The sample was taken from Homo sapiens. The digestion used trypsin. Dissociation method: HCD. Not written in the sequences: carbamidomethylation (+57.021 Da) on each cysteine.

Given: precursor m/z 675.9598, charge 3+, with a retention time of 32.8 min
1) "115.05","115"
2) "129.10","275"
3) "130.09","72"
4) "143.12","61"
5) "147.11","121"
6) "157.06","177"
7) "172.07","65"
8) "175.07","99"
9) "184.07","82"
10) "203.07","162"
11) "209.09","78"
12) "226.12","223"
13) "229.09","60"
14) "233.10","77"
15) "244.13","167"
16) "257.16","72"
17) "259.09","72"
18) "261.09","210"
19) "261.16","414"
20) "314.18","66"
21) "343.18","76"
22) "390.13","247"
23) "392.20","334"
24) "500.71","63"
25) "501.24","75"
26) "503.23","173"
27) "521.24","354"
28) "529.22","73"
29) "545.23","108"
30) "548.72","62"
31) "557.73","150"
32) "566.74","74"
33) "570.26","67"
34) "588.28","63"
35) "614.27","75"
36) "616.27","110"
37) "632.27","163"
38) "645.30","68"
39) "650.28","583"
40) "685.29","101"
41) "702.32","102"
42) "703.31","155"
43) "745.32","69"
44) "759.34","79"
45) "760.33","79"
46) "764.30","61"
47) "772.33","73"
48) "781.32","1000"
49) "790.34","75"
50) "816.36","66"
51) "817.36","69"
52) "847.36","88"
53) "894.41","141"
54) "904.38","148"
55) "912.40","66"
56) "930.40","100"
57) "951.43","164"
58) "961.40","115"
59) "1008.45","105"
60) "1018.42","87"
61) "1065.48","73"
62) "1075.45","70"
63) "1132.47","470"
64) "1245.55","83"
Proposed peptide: SDAN[+0.9840]RASSGGGGGGLMEEMNK [firm, 99%]
Mods: deamidation on N4; Molecular formula: C77H128N26O34S2; Calculated monoisotopic mass: 2024.8528 Da; Mass error: +2.4 ppm; Explained intensity: 83%; Backbone bonds with an ion: 17 of 20; Protein's organism: Homo sapiens; Measured neutral mass: 2024.858 Da
Fragment assignments:
* 147.11 = y1
* 261.16 = y2
* 392.20 = y3
* 521.24 = y4
* 650.28 = y5
* 781.32 = y6
* 894.41 = y7
* 951.43 = y8
* 1008.45 = y9
* 1065.48 = y10
* 912.40 = y19^2
* 203.07 = b2
* 545.23 = b5
* 616.27 = b6
* 703.31 = b7
* 790.34 = b8
* 847.36 = b9
* 904.38 = b10
* 961.40 = b11
* 1018.42 = b12
* 1075.45 = b13
* 1132.47 = b14
* 566.74 = b14^2
* 1245.55 = b15
* 129.10 = y1-18
* 130.09 = y1-17
* 244.13 = y2-17
* 503.23 = y4-18
* 632.27 = y5-18
* 764.30 = y6-17
* 685.29 = b7-18
* 772.33 = b8-18
* 500.71 = b12-18^2
* 529.22 = b13-18^2
* 557.73 = b14-18^2
* 614.27 = b15-18^2
* 175.07 = a2
* 588.28 = a6
* 115.05 = int. GG
* 172.07 = int. GGG
* 229.09 = int. GGGG
* 233.10 = int. ME-28
* 259.09 = int. EE
* 261.09 = int. ME
* 343.18 = int. AN[+0.9840]R
* 390.13 = int. MEE